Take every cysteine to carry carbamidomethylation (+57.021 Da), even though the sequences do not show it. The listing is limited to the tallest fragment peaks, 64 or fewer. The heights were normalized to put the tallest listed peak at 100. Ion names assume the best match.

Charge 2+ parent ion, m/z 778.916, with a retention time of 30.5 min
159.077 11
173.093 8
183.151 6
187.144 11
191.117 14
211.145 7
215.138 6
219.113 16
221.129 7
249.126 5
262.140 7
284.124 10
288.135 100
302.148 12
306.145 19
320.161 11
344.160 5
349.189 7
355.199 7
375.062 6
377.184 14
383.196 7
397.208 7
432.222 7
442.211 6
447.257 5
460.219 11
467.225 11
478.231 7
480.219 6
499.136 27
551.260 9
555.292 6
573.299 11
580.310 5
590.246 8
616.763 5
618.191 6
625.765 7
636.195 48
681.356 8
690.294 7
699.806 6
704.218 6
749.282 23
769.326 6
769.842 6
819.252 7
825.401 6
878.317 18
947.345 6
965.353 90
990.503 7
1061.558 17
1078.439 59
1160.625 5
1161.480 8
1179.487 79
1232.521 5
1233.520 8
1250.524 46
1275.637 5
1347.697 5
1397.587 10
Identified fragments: y4 = 447.257, y9 = 990.503, y10 = 1061.558, y11 = 1160.625, y12 = 1275.637, b2 = 211.145, b4 = 397.208, b8 = 825.401, a2 = 183.151
Match: LPADVAEELATTAQK 0.90
Formula: C67H113N17O25 | Monoisotopic mass: 1555.8094 Da | Cleavages seen: 7 of 14 | Neutral mass: 1555.817 Da

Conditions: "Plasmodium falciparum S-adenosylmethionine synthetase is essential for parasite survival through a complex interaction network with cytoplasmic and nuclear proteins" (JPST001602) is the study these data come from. Recorded for this sample: organism: Plasmodium falciparum; strain: NF54; extract: streptavidin pull-down of biotinylated proteins; method: nanoLC-MS/MS Orbitrap Exploris 480 DDA positive mode. Digestion of the proteins employed trypsin. The peptide ions were fragmented by HCD.